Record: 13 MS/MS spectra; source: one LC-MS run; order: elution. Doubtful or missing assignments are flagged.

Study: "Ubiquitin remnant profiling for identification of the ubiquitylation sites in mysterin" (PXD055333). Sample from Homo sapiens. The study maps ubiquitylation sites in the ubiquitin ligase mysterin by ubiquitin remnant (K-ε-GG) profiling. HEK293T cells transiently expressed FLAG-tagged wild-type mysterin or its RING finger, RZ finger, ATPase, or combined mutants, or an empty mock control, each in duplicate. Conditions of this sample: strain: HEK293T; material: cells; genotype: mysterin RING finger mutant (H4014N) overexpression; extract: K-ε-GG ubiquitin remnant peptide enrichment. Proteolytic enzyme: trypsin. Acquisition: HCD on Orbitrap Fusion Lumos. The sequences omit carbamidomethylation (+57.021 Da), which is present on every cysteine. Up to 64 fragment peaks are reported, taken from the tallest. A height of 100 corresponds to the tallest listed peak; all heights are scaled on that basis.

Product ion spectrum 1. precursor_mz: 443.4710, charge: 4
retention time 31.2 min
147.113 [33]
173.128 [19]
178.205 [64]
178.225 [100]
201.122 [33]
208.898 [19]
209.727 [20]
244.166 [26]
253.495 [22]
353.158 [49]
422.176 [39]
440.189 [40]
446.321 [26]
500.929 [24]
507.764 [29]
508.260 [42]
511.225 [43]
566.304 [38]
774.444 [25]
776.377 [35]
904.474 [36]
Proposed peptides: {"HSGASAEVQKEEEK[GG]K": "90%", "HSGASAEVQK[GG]EEEKK": "5%"}
Localization is not certain.
PTMs: a diglycine remnant of ubiquitin on K14
Calculated monoisotopic mass: 1769.8544 Da
Intensity explained: 50%
Species: Homo sapiens
Residues the ladder does not order: H1-A4, V8-Q9, E11-K14
Fragment assignments for the leading candidate:
147.113 [33] [y1]
173.128 [19] [unknown]
178.205 [64] [unknown]
178.225 [100] [unknown]
201.122 [33] [unknown]
208.898 [19] [unknown]
209.727 [20] [unknown]
244.166 [26] [unknown]
253.495 [22] [unknown]
353.158 [49] [b4]
422.176 [39] [b5-H2O]
440.189 [40] [b5]
446.321 [26] [unknown]
500.929 [24] [unknown]
507.764 [29] [y7-H2O²⁺]
508.260 [42] [y7-NH3²⁺]
511.225 [43] [b6]
566.304 [38] [y8²⁺]
774.444 [25] [unknown]
776.377 [35] [y5]
904.474 [36] [y6]

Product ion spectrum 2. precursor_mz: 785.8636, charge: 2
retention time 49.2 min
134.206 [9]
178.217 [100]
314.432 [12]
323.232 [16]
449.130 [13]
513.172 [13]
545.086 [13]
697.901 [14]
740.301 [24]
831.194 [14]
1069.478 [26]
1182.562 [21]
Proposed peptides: {"TASELSK[GG]SMESMR": "90%"}
PTMs: a diglycine remnant of ubiquitin on K7
Calculated monoisotopic mass: 1569.7127 Da
Intensity explained: 26%
Species: Homo sapiens
Residues the ladder does not order: T1-E4, S6-K7, S8-R13
Fragment assignments:
134.206 [9] [unknown]
178.217 [100] [unknown]
314.432 [12] [unknown]
323.232 [16] [unknown]
449.130 [13] [unknown]
513.172 [13] [unknown]
545.086 [13] [unknown]
697.901 [14] [unknown]
740.301 [24] [y6]
831.194 [14] [unknown]
1069.478 [26] [y8]
1182.562 [21] [y9]

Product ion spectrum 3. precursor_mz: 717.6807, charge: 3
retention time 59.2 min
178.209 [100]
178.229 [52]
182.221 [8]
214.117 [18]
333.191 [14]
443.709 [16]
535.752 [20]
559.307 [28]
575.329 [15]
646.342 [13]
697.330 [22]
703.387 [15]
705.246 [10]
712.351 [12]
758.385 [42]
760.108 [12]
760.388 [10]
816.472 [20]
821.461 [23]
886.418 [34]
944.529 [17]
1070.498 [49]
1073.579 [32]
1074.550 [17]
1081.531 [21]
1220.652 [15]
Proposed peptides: {"K[GG]LECLPPEPSPDDPESVK": "60%"}
Fragment assignments:
178.209 [100] [unknown]
178.229 [52] [unknown]
182.221 [8] [unknown]
214.117 [18] [unknown]
333.191 [14] [unknown]
443.709 [16] [y8²⁺]
535.752 [20] [y10²⁺]
559.307 [28] [y5]
575.329 [15] [unknown]
646.342 [13] [unknown]
697.330 [22] [y13²⁺]
703.387 [15] [unknown]
705.246 [10] [unknown]
712.351 [12] [unknown]
758.385 [42] [b5]
760.108 [12] [unknown]
760.388 [10] [unknown]
816.472 [20] [unknown]
821.461 [23] [unknown]
886.418 [34] [y8]
944.529 [17] [unknown]
1070.498 [49] [y10]
1073.579 [32] [unknown]
1074.550 [17] [unknown]
1081.531 [21] [b8]
1220.652 [15] [unknown]

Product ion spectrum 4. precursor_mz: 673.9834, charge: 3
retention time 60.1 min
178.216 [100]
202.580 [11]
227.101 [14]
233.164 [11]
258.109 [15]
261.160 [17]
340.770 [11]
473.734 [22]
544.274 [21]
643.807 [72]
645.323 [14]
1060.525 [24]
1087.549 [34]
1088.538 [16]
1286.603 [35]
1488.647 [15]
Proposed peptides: {"AADFLSEPEGGPEMAK[GG]EK": "50%", "AADFLSEPEGGPEMAKEK[GG]": "5%"}
Localization is not certain.
Fragment assignments for the leading candidate:
178.216 [100] [unknown]
202.580 [11] [unknown]
227.101 [14] [unknown]
233.164 [11] [unknown]
258.109 [15] [b3]
261.160 [17] [unknown]
340.770 [11] [unknown]
473.734 [22] [y7²⁺]
544.274 [21] [unknown]
643.807 [72] [y11²⁺]
645.323 [14] [unknown]
1060.525 [24] [y9]
1087.549 [34] [unknown]
1088.538 [16] [unknown]
1286.603 [35] [y11]
1488.647 [15] [unknown]

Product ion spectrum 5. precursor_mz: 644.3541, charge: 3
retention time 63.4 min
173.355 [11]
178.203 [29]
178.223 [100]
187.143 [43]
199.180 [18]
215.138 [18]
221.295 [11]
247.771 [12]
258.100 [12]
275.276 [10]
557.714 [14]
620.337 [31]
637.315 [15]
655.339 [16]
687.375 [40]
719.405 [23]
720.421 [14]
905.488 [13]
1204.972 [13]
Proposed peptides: {"TLETLPEK[GG]SVVGTSSLR": "90%"}
PTMs: a diglycine remnant of ubiquitin on K8
Calculated monoisotopic mass: 1930.0371 Da
Intensity explained: 38%
Species: Homo sapiens
Residues the ladder does not order: T1-L2, E3-L5, P6-V10, G12-R17
Fragment assignments:
173.355 [11] [unknown]
178.203 [29] [unknown]
178.223 [100] [unknown]
187.143 [43] [a2]
199.180 [18] [unknown]
215.138 [18] [b2]
221.295 [11] [unknown]
247.771 [12] [unknown]
258.100 [12] [unknown]
275.276 [10] [unknown]
557.714 [14] [unknown]
620.337 [31] [y6]
637.315 [15] [unknown]
655.339 [16] [int(PEK[GG]SV)]
687.375 [40] [y12²⁺]
719.405 [23] [y7]
720.421 [14] [unknown]
905.488 [13] [unknown]
1204.972 [13] [unknown]

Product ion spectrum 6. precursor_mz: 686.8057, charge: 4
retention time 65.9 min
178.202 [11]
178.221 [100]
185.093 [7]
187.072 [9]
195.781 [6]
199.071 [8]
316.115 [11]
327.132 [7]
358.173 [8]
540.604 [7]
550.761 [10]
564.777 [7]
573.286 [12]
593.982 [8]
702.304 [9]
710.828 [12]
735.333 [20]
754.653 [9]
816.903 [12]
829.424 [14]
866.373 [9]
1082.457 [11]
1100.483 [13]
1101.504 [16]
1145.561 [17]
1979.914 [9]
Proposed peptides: {"K[GG]DIANYNKEDDIEDTMEESGWK": "50%", "KDIANYNK[GG]EDDIEDTMEESGWK": "10%"}
Localization is not certain.
Fragment assignments for the leading candidate:
178.202 [11] [unknown]
178.221 [100] [unknown]
185.093 [7] [unknown]
187.072 [9] [unknown]
195.781 [6] [unknown]
199.071 [8] [unknown]
316.115 [11] [unknown]
327.132 [7] [unknown]
358.173 [8] [b2]
540.604 [7] [unknown]
550.761 [10] [unknown]
564.777 [7] [unknown]
573.286 [12] [unknown]
593.982 [8] [unknown]
702.304 [9] [b11-NH3²⁺]
710.828 [12] [b11²⁺]
735.333 [20] [y6]
754.653 [9] [unknown]
816.903 [12] [unknown]
829.424 [14] [unknown]
866.373 [9] [y7]
1082.457 [11] [y9]
1100.483 [13] [unknown]
1101.504 [16] [unknown]
1145.561 [17] [unknown]
1979.914 [9] [unknown]

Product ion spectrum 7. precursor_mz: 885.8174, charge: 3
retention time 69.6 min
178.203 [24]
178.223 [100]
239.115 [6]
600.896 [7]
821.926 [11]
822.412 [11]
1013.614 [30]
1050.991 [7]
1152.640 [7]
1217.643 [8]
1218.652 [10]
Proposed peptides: {"THLSLSHNPEQK[GG]GVPTGFILPIR": "60%"}
Fragment assignments:
178.203 [24] [unknown]
178.223 [100] [unknown]
239.115 [6] [b2]
600.896 [7] [unknown]
821.926 [11] [b14²⁺]
822.412 [11] [unknown]
1013.614 [30] [y9]
1050.991 [7] [unknown]
1152.640 [7] [y20²⁺]
1217.643 [8] [unknown]
1218.652 [10] [unknown]

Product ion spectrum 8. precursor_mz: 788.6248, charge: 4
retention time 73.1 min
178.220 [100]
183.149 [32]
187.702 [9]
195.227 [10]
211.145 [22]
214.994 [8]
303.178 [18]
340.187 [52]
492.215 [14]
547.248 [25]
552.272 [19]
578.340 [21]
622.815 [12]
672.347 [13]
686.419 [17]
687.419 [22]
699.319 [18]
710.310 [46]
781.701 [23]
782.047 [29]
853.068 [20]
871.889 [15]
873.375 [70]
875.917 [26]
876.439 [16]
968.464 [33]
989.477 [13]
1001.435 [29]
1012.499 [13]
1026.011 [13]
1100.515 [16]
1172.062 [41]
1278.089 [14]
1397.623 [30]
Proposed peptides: {"EGAPIEPDPPVSHWK[GG]PEAVQYYEDGAR": "90%"}
PTMs: a diglycine remnant of ubiquitin on K15
Calculated monoisotopic mass: 3150.4683 Da
Intensity explained: 46%
Species: Homo sapiens
Residues the ladder does not order: E1-E6, P7-D8, P9-K15, P16-A18, E23-D24, G25-R27
Fragment assignments:
178.220 [100] [unknown]
183.149 [32] [unknown]
187.702 [9] [unknown]
195.227 [10] [unknown]
211.145 [22] [unknown]
214.994 [8] [unknown]
303.178 [18] [y3]
340.187 [52] [int(PIE)]
492.215 [14] [y8-H2O²⁺]
547.248 [25] [y5]
552.272 [19] [unknown]
578.340 [21] [unknown]
622.815 [12] [unknown]
672.347 [13] [unknown]
686.419 [17] [unknown]
687.419 [22] [unknown]
699.319 [18] [y12²⁺]
710.310 [46] [y6]
781.701 [23] [y19³⁺]
782.047 [29] [unknown]
853.068 [20] [unknown]
871.889 [15] [unknown]
873.375 [70] [y7]
875.917 [26] [unknown]
876.439 [16] [unknown]
968.464 [33] [unknown]
989.477 [13] [unknown]
1001.435 [29] [y8]
1012.499 [13] [unknown]
1026.011 [13] [unknown]
1100.515 [16] [y9]
1172.062 [41] [y19²⁺]
1278.089 [14] [y21²⁺]
1397.623 [30] [y12]

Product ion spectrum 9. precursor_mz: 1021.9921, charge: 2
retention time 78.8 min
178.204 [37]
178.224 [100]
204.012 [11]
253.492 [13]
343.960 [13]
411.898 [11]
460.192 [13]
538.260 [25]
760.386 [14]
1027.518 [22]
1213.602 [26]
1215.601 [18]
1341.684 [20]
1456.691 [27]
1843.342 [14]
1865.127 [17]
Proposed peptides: {"VMNK[GG]DQWYNVLEFSR": "90%"}
PTMs: a diglycine remnant of ubiquitin on K4
Calculated monoisotopic mass: 2041.9680 Da
Intensity explained: 32%
Species: Homo sapiens
Residues the ladder does not order: V1-K4, Y8-L11, E12-R15
Fragment assignments:
178.204 [37] [unknown]
178.224 [100] [unknown]
204.012 [11] [unknown]
253.492 [13] [unknown]
343.960 [13] [unknown]
411.898 [11] [unknown]
460.192 [13] [unknown]
538.260 [25] [y4]
760.386 [14] [unknown]
1027.518 [22] [y8]
1213.602 [26] [y9]
1215.601 [18] [unknown]
1341.684 [20] [y10]
1456.691 [27] [y11]
1843.342 [14] [unknown]
1865.127 [17] [unknown]

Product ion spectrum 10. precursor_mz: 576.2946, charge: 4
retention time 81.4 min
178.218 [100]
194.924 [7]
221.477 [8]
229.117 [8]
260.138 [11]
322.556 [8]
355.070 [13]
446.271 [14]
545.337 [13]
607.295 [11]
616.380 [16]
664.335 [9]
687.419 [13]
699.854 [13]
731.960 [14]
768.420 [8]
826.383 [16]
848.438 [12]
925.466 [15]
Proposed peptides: {"TWYGVPSLAAEHLEEVMK[GG]K": "55%", "TWYGVPSLAAEHLEEVMKK[GG]": "5%"}
Localization is not certain.
Fragment assignments for the leading candidate:
178.218 [100] [unknown]
194.924 [7] [unknown]
221.477 [8] [unknown]
229.117 [8] [unknown]
260.138 [11] [a2]
322.556 [8] [unknown]
355.070 [13] [unknown]
446.271 [14] [unknown]
545.337 [13] [unknown]
607.295 [11] [b5]
616.380 [16] [unknown]
664.335 [9] [y10²⁺]
687.419 [13] [unknown]
699.854 [13] [y11²⁺]
731.960 [14] [unknown]
768.420 [8] [unknown]
826.383 [16] [unknown]
848.438 [12] [y14²⁺]
925.466 [15] [unknown]

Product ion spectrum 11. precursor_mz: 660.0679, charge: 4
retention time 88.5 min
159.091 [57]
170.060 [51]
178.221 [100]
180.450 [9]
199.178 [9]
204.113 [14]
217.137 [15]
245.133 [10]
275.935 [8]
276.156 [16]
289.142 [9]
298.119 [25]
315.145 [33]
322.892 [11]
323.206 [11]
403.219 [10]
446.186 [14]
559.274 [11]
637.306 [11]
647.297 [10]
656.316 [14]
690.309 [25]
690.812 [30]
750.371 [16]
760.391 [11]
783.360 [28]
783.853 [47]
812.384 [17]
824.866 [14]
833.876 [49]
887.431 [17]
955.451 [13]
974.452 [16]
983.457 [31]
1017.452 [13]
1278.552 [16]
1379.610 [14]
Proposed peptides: {"WQMLIGK[GG]TWTDFEHMETIEK": "99%"}
PTMs: a diglycine remnant of ubiquitin on K7
Calculated monoisotopic mass: 2636.2403 Da
Intensity explained: 54%
Species: Homo sapiens
Residues the ladder does not order: W1-Q2, G6-K7, D11-E13, M15-I18, E19-K20
Fragment assignments:
159.091 [57] [imm. W]
170.060 [51] [unknown]
178.221 [100] [unknown]
180.450 [9] [unknown]
199.178 [9] [unknown]
204.113 [14] [unknown]
217.137 [15] [int(ML-CO)]
245.133 [10] [int(ML)]
275.935 [8] [unknown]
276.156 [16] [y2]
289.142 [9] [unknown]
298.119 [25] [b2-NH3]
315.145 [33] [b2]
322.892 [11] [unknown]
323.206 [11] [unknown]
403.219 [10] [unknown]
446.186 [14] [b3]
559.274 [11] [b4]
637.306 [11] [unknown]
647.297 [10] [unknown]
656.316 [14] [unknown]
690.309 [25] [y11²⁺]
690.812 [30] [y11²⁺ 13C]
750.371 [16] [y6]
760.391 [11] [unknown]
783.360 [28] [y12²⁺]
783.853 [47] [unknown]
812.384 [17] [unknown]
824.866 [14] [y13-H2O²⁺]
833.876 [49] [y13²⁺]
887.431 [17] [y7]
955.451 [13] [unknown]
974.452 [16] [y15-H2O²⁺]
983.457 [31] [y15²⁺]
1017.452 [13] [unknown]
1278.552 [16] [y10]
1379.610 [14] [y11]

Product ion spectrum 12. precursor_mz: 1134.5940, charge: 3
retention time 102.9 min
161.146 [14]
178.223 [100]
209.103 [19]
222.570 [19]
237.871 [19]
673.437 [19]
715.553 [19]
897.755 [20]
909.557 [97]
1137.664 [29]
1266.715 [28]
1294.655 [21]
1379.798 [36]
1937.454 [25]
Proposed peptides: {"AHAAVWNAQEAQADFAK[GG]VLELDPALAPVVSR": "60%"}
Fragment assignments:
161.146 [14] [unknown]
178.223 [100] [unknown]
209.103 [19] [b2]
222.570 [19] [unknown]
237.871 [19] [unknown]
673.437 [19] [unknown]
715.553 [19] [unknown]
897.755 [20] [unknown]
909.557 [97] [y9]
1137.664 [29] [y11]
1266.715 [28] [y12]
1294.655 [21] [unknown]
1379.798 [36] [y13]
1937.454 [25] [unknown]

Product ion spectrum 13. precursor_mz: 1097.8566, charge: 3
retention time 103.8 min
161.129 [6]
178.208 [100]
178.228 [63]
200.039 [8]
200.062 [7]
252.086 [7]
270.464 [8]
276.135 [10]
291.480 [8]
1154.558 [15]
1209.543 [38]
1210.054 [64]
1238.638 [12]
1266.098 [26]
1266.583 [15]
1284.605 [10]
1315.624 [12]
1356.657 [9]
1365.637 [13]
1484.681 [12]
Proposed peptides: {"EAFQSVVLPAFEK[GG]SCQAMFQQINDSFR": "60%"}
Fragment assignments:
161.129 [6] [unknown]
178.208 [100] [unknown]
178.228 [63] [unknown]
200.039 [8] [unknown]
200.062 [7] [unknown]
252.086 [7] [unknown]
270.464 [8] [unknown]
276.135 [10] [unknown]
291.480 [8] [unknown]
1154.558 [15] [y9]
1209.543 [38] [y19²⁺]
1210.054 [64] [y19²⁺ 13C]
1238.638 [12] [unknown]
1266.098 [26] [y20²⁺]
1266.583 [15] [unknown]
1284.605 [10] [unknown]
1315.624 [12] [y21²⁺]
1356.657 [9] [y11]
1365.637 [13] [unknown]
1484.681 [12] [y12]